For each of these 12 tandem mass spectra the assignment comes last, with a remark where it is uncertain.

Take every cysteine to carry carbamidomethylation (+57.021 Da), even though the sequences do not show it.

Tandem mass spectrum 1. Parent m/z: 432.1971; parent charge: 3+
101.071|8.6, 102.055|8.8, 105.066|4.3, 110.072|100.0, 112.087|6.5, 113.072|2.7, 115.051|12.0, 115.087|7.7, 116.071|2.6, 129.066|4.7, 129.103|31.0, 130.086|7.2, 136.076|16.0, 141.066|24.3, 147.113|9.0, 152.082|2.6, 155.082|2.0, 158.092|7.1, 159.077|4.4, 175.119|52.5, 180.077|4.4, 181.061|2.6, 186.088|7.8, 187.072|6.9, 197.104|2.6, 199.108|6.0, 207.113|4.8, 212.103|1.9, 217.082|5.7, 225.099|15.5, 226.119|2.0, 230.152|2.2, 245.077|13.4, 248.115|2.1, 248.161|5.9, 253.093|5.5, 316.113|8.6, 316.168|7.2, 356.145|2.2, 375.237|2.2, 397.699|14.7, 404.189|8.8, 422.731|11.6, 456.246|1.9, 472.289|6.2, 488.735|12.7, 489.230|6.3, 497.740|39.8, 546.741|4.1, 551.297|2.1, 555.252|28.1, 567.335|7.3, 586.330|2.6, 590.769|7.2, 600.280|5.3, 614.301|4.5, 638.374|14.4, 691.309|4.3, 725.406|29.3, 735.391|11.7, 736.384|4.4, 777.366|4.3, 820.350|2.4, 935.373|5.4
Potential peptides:
  GGADEAYGR(+14.02)GGDR (confidence 0.85)
Mods: methylation on R9 | Calculated mass: 1293.5698 Da | Mass error: -0.2 ppm | Bonds covered: 7 of 12 | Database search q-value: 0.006
Peaks accounted for: 102.055 [imm(E)]; 112.087 [imm(R-NH3)]; 115.051 [b2]; 136.076 [imm(Y)]; 158.092 [a3]; 175.119 [y1]; 186.088 [b3]; 316.113 [internal-ADE]; 316.168 [y6^2]; 397.699 [y7^2]; 404.189 [y4]; 488.735 [y9-H2O^2]; 489.230 [y9-NH3^2]; 497.740 [y9^2]; 546.741 [y10-NH3^2]; 555.252 [y10^2]; 590.769 [y11^2]; 614.301 [y6-NH3]; 777.366 [y7-NH3]

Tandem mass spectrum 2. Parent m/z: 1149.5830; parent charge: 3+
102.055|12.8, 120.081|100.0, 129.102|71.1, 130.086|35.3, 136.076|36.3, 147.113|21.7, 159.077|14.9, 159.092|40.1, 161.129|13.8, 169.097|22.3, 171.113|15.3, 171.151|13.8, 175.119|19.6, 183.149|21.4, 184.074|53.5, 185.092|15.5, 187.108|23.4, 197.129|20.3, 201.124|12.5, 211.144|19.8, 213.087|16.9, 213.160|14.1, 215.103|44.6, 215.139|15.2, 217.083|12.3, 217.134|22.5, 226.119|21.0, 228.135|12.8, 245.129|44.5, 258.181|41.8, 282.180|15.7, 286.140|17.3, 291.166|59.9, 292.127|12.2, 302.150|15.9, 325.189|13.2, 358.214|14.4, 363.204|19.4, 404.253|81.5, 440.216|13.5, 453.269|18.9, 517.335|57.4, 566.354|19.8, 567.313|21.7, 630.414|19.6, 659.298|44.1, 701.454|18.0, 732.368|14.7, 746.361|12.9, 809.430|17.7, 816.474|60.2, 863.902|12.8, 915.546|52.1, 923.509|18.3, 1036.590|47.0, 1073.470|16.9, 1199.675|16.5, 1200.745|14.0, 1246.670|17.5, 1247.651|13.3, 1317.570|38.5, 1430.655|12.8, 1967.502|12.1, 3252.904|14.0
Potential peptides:
  VDIPFLFHCGETLDVGTETDGNLVDALLLGSK with an M+1 precursor (confidence 0.85)
Mods: only the fixed ones | Calculated mass: 3444.7123 Da | Bonds covered: 9 of 31 | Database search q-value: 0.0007
Peaks accounted for: 102.055 [imm(E)]; 120.081 [imm(F)]; 129.102 [y1-H2O]; 130.086 [y1-NH3]; 147.113 [y1]; 187.108 [a2]; 215.103 [b2]; 286.140 [internal-VDA]; 291.166 [y3]; 358.214 [internal-IPF]; 404.253 [y4]; 517.335 [y5]; 630.414 [y6]; 701.454 [y7]; 816.474 [y8]; 915.546 [y9]

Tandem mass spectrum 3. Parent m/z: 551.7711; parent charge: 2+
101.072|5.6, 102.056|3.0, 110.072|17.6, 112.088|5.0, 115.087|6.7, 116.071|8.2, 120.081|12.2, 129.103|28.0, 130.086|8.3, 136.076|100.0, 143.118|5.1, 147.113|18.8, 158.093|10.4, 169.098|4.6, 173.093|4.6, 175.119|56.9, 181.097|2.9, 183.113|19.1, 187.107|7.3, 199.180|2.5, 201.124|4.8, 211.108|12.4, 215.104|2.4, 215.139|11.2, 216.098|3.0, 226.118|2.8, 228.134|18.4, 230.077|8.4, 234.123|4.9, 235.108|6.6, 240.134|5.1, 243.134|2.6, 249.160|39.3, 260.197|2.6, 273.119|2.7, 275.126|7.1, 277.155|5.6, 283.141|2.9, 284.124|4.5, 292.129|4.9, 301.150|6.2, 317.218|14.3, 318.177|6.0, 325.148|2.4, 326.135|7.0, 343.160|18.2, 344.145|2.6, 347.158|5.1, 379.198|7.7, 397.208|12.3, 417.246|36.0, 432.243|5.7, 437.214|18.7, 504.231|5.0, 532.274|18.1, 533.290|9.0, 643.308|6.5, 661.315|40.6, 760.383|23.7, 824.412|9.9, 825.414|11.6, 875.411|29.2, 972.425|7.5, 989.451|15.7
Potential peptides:
  LNDVEDVE(+14.02)R (confidence 0.90)
Mods: methylation on E8 | Calculated mass: 1101.5302 Da | Mass error: -2.3 ppm | Bonds covered: 8 of 8 | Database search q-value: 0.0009
Peaks accounted for: 102.056 [imm(E)]; 112.088 [imm(R-NH3)]; 158.093 [y1-NH3]; 175.119 [y1]; 211.108 [b2-NH3]; 228.134 [b2]; 301.150 [y2-NH3]; 318.177 [y2]; 325.148 [b3-H2O]; 326.135 [b3-NH3]; 343.160 [b3]; 344.145 [internal-DVE]; 417.246 [y3]; 532.274 [y4]; 643.308 [y5-H2O]; 661.315 [y5]; 760.383 [y6]; 875.411 [y7]; 972.425 [y8-NH3]; 989.451 [y8]

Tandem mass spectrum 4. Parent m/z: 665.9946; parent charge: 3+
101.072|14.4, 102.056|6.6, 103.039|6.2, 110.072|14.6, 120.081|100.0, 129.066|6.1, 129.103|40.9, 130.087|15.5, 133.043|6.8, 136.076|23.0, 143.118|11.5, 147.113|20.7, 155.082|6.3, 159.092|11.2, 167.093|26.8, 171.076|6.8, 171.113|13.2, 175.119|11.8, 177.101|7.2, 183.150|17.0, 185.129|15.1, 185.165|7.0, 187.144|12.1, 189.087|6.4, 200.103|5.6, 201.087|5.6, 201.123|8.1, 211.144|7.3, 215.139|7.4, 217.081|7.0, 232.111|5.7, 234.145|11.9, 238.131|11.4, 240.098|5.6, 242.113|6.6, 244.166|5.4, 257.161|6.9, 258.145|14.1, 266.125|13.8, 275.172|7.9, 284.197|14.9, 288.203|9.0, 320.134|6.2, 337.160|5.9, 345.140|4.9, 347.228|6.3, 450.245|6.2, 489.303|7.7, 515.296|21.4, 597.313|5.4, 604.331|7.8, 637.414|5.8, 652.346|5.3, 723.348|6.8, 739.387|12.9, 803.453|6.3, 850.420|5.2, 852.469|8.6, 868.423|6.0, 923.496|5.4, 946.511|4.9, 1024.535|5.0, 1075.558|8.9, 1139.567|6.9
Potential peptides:
  LGFSEQCVEE(+14.02)AKDTIQK (confidence 0.75)
  LGFSEQCVE(+14.02)EAKDTIQK (confidence 0.10)
Same sequence; the site is what is uncertain.
Peaks accounted for (best match): 101.072 [imm(Q)]; 102.056 [imm(E)]; 120.081 [imm(F)]; 129.103 [y1-H2O]; 130.087 [y1-NH3]; 133.043 [imm(C(cam))]; 143.118 [a2]; 147.113 [y1]; 171.113 [b2]; 257.161 [y2-H2O]; 258.145 [y2-NH3]; 275.172 [y2]; 345.140 [internal-SEQ]; 489.303 [y4]; 604.331 [y5]; 723.348 [y12-NH3^2]; 1075.558 [y9]

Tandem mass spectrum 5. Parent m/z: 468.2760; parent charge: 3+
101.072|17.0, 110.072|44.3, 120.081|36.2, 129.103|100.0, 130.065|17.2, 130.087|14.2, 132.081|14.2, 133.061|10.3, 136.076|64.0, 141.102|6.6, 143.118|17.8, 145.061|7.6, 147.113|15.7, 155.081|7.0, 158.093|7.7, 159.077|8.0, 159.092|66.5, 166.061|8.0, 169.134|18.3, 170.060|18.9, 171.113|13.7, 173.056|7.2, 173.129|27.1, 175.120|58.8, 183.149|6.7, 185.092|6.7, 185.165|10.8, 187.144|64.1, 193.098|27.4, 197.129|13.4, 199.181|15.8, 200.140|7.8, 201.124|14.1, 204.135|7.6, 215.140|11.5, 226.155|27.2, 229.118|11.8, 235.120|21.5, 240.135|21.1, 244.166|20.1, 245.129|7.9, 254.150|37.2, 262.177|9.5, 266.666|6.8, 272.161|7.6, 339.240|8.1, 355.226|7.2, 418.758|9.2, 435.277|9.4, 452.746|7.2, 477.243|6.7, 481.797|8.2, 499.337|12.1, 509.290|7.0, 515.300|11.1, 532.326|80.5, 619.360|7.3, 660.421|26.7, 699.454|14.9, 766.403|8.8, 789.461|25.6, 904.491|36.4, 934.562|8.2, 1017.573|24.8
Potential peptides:
  LGTILDEKPFIR with an M+1 precursor (confidence 0.99)
Mods: none | Calculated mass: 1400.8028 Da | Bonds covered: 9 of 11 | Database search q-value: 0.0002
Peaks accounted for: 120.081 [imm(F)]; 143.118 [a2]; 158.093 [y1-NH3]; 171.113 [b2]; 175.120 [y1]; 244.166 [a3]; 254.150 [b3-H2O]; 266.666 [y4^2]; 272.161 [b3]; 435.277 [y3]; 452.746 [y7^2]; 509.290 [y8^2]; 515.300 [y4-NH3]; 532.326 [y4]; 660.421 [y5]; 789.461 [y6]; 904.491 [y7]; 1017.573 [y8]

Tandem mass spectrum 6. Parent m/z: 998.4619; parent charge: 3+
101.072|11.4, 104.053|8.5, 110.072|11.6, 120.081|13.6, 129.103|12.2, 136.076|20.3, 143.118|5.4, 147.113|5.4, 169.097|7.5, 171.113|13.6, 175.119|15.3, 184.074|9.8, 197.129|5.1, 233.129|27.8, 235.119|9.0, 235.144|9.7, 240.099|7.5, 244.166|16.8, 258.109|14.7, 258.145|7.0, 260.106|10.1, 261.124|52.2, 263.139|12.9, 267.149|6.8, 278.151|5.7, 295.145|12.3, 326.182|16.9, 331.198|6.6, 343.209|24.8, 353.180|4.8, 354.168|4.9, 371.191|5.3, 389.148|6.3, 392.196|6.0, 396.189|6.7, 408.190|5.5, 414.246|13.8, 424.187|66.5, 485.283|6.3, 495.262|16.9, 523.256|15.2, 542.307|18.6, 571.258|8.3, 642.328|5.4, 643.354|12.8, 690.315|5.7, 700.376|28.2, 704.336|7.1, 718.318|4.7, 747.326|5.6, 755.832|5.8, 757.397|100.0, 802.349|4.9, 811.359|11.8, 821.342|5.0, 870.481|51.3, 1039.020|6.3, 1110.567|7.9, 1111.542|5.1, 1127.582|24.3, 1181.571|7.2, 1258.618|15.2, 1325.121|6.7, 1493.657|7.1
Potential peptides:
  IGSSGGGDAVDREYEQLMQELGGTGAAPAR with an M+1 precursor (confidence 0.90)
Mods: none | Calculated mass: 2991.3992 Da | Bonds covered: 17 of 29
Peaks accounted for: 101.072 [imm(Q)]; 104.053 [imm(M)]; 136.076 [imm(Y)]; 143.118 [a2]; 169.097 [internal-AP]; 171.113 [b2]; 175.119 [y1]; 240.099 [internal-EQ-H2O]; 258.109 [internal-EQ]; 258.145 [b3]; 260.106 [internal-MQ]; 326.182 [y3-NH3]; 343.209 [y3]; 353.180 [internal-EQL-H2O]; 371.191 [internal-EQL]; 389.148 [internal-MQE]; 414.246 [y4]; 485.283 [y5]; 542.307 [y6]; 643.354 [y7]; 700.376 [y8]; 747.326 [b15^2]; 757.397 [y9]; 802.349 [b16-H2O^2]; 811.359 [b16^2]; 870.481 [y10]; 1039.020 [y19^2]; 1127.582 [y12]; 1181.571 [y22^2]; 1258.618 [y13]; 1493.657 [b15]

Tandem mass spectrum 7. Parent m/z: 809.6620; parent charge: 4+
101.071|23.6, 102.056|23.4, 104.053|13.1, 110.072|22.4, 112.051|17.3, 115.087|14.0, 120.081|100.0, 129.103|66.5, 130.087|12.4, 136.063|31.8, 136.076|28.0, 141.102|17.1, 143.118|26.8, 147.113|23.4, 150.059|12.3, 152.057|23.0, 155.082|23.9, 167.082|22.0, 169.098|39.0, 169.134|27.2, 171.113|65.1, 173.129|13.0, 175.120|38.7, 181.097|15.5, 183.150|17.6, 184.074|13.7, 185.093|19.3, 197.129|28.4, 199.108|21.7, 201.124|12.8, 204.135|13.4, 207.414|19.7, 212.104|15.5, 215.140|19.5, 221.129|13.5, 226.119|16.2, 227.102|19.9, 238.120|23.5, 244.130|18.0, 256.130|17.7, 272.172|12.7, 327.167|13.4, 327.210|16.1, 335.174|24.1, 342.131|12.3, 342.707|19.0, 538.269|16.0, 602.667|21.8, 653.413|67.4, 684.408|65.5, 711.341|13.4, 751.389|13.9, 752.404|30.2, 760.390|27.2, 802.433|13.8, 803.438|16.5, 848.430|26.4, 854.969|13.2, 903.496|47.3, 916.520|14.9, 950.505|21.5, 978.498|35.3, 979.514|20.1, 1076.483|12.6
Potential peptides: unknown

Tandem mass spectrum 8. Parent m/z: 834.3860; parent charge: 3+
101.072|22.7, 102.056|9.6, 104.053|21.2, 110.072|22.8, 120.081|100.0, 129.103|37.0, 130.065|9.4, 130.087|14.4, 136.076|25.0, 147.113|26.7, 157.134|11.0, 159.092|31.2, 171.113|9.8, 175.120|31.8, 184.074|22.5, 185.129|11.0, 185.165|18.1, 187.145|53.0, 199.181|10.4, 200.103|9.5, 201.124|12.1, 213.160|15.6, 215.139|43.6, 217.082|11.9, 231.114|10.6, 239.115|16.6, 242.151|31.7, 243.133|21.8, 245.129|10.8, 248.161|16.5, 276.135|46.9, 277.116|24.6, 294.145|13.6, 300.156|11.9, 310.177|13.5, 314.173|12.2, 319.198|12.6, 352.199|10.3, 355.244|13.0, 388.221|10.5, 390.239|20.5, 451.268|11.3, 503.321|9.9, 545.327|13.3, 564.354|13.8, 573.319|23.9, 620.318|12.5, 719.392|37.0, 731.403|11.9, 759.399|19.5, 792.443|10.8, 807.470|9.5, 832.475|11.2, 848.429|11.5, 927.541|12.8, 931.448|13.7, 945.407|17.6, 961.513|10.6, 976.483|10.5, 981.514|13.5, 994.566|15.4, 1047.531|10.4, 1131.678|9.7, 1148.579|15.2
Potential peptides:
  RVVSMWGDGDDGEDFLSEIAATK with an M+3 precursor (confidence 0.99)
Mods: none | Calculated mass: 2497.1431 Da | Bonds covered: 11 of 22 | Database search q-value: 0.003
Peaks accounted for: 102.056 [imm(E)]; 104.053 [imm(M)]; 120.081 [b2-NH3^2]; 129.103 [y1-H2O]; 130.087 [y1-NH3]; 147.113 [y1]; 159.092 [imm(W)]; 248.161 [y2]; 314.173 [internal-EIA]; 319.198 [y3]; 355.244 [b3]; 390.239 [y4]; 503.321 [y5]; 545.327 [a5]; 573.319 [b5]; 719.392 [y7]; 731.403 [a6]; 759.399 [b6]; 832.475 [y8]; 931.448 [b8]

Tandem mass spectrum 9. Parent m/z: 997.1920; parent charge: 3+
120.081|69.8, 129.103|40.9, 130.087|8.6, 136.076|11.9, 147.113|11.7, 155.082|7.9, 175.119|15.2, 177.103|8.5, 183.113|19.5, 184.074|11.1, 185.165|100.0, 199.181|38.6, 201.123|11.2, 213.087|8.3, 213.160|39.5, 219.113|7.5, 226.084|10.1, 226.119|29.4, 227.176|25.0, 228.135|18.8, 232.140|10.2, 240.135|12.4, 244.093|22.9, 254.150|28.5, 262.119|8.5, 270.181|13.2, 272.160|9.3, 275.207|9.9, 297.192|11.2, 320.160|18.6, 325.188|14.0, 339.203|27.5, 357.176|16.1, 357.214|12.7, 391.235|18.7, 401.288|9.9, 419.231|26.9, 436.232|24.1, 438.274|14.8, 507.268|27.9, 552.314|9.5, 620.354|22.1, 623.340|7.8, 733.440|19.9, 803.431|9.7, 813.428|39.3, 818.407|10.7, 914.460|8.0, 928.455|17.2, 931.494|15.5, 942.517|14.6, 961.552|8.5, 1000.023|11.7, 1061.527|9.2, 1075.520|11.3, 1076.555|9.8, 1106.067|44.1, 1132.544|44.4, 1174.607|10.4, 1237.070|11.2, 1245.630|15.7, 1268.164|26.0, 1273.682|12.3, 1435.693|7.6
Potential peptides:
  VIGSVGAGEKLDFIINELGFDGGFNYKK with an M+2 precursor (confidence 0.95)
Mods: none | Calculated mass: 2986.5440 Da | Bonds covered: 13 of 27 | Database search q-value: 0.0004
Peaks accounted for: 120.081 [imm(F)]; 129.103 [y1-H2O]; 130.087 [y1-NH3]; 136.076 [imm(Y)]; 147.113 [y1]; 185.165 [a2]; 199.181 [internal-II-CO]; 213.160 [b2]; 226.084 [internal-NE-H2O]; 227.176 [internal-II]; 228.135 [internal-IN]; 244.093 [internal-NE]; 262.119 [internal-FN]; 270.181 [b3]; 275.207 [y2]; 339.203 [b4-H2O]; 357.176 [internal-INE]; 357.214 [b4]; 438.274 [y3]; 552.314 [y4]; 813.428 [y7]; 928.455 [y8]; 1075.520 [y9]; 1132.544 [y10]; 1245.630 [y11]; 1273.682 [b13]

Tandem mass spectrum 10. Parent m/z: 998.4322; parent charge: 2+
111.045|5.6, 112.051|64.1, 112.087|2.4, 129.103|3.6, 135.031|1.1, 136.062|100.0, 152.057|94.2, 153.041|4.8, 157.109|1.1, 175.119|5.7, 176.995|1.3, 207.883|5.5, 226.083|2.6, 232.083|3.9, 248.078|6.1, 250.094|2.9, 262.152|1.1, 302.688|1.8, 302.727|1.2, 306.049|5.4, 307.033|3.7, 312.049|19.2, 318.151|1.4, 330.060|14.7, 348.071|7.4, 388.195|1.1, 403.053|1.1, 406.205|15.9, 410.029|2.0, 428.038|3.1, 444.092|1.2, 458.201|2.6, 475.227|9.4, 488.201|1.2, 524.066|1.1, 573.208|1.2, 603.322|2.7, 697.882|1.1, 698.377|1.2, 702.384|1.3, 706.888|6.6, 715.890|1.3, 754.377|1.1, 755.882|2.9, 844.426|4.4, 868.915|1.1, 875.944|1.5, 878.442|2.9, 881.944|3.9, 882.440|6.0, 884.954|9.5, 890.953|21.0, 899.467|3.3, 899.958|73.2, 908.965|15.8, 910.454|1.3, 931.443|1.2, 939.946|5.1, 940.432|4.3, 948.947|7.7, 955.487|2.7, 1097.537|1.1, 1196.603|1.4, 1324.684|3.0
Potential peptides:
  AAEDTISRPSS(+79.97)VKS(+79.97)GSSR with an M+1 precursor (confidence 0.35)
  AAEDTISRPS(+79.97)SVKS(+79.97)GSSR with an M+1 precursor (confidence 0.35)
  AAEDTISRPSS(+79.97)VKSGS(+79.97)SR with an M+1 precursor (confidence 0.05)
  AAEDTISRPS(+79.97)SVKSGS(+79.97)SR with an M+1 precursor (confidence 0.05)
Same sequence; the site is what is uncertain.
Peaks accounted for (best match): 112.087 [imm(R-NH3)]; 157.109 [y1-H2O]; 175.119 [y1]; 262.152 [y2]; 388.195 [y4-H2O]; 406.205 [y4]; 475.227 [y5-H3PO4]; 488.201 [b5]; 573.208 [y5]; 603.322 [y6-H3PO4]; 702.384 [y7-H3PO4]; 755.882 [y14-H3PO4^2]; 844.426 [b8]; 948.947 [precursor-H3PO4^2]; 1097.537 [b11-H3PO4]; 1196.603 [b12-H3PO4]; 1324.684 [b13-H3PO4]

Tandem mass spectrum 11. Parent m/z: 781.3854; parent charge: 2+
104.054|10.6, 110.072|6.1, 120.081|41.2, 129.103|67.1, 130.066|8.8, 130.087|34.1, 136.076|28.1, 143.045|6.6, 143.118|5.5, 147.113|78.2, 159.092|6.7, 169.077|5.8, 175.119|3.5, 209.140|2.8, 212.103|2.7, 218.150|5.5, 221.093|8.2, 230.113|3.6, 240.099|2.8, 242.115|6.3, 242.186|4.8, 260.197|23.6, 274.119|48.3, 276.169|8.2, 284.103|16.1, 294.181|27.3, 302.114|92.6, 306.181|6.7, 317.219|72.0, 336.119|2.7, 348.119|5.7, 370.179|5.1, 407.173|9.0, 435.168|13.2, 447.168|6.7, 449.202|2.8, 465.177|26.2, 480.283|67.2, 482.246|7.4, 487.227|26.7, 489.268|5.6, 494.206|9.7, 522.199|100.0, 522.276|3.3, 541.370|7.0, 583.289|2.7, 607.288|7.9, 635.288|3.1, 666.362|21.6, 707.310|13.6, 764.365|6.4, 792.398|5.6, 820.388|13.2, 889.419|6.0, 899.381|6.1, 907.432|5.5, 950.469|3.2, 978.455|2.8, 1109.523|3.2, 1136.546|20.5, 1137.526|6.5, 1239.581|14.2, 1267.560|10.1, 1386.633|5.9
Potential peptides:
  RSQDGYISATGMFK with an M+1 precursor (confidence 0.99)
Mods: none | Calculated mass: 1559.7402 Da | Bonds covered: 9 of 13 | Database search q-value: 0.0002
Peaks accounted for: 104.054 [imm(M)]; 120.081 [imm(F)]; 129.103 [y1-H2O]; 130.087 [y1-NH3]; 136.076 [imm(Y)]; 147.113 [y1]; 212.103 [internal-ATG-H2O]; 230.113 [internal-ATG]; 276.169 [y2-H2O]; 294.181 [y2]; 336.119 [internal-DGY]; 449.202 [internal-DGYI]; 482.246 [y4]; 487.227 [b4]; 583.289 [y5]; 707.310 [b6]; 792.398 [a7]; 820.388 [b7]; 889.419 [b8-H2O]; 907.432 [b8]; 950.469 [a9]; 978.455 [b9]; 1136.546 [b11]; 1239.581 [a12]; 1267.560 [b12]; 1386.633 [y13-H2O]

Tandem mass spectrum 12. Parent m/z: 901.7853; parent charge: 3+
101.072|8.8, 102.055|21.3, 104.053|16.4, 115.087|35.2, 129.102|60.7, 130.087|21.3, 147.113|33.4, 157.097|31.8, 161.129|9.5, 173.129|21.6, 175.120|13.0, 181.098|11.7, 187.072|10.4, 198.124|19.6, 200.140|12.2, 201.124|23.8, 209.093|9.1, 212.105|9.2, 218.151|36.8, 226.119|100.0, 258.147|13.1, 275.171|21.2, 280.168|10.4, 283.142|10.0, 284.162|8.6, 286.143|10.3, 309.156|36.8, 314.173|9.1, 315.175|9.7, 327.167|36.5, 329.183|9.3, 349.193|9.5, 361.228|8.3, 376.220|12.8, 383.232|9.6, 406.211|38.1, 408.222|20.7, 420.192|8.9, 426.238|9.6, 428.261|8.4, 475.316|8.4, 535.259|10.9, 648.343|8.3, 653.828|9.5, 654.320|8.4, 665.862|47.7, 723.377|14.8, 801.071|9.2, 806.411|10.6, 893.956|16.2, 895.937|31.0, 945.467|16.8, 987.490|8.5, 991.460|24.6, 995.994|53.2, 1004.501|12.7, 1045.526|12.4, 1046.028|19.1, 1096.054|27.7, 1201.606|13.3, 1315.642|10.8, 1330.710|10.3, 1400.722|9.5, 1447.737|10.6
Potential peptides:
  VGEPQTVTVTEDDGIRPTASLEGMAK with an M+2 precursor (confidence 0.98)
Mods: none | Calculated mass: 2700.3276 Da | Bonds covered: 17 of 25 | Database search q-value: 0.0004
Peaks accounted for: 101.072 [imm(Q)]; 102.055 [imm(E)]; 104.053 [imm(M)]; 129.102 [a2]; 130.087 [y1-NH3]; 147.113 [y1]; 157.097 [b2]; 187.072 [internal-GE]; 198.124 [internal-PQ-CO]; 200.140 [y2-H2O]; 201.124 [y2-NH3]; 218.151 [y2]; 226.119 [internal-PQ]; 258.147 [a3]; 286.143 [b3]; 309.156 [internal-PQT-H2O]; 327.167 [internal-PQT]; 329.183 [internal-QTV]; 349.193 [y3]; 406.211 [y4]; 426.238 [internal-PQTV]; 535.259 [y5]; 648.343 [y6]; 665.862 [y13^2]; 723.377 [y14^2]; 806.411 [y8]; 895.937 [y17^2]; 945.467 [y18^2]; 987.490 [y10-NH3]; 995.994 [y19^2]; 1004.501 [y10]; 1045.526 [y20^2]; 1046.028 [y20^2 isotope]; 1096.054 [y21^2]; 1330.710 [y13]

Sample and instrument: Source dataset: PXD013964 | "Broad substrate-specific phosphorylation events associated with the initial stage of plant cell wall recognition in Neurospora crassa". The sample was obtained from Neurospora crassa. Protease for the digest: trypsin. Acquired on Q Exactive.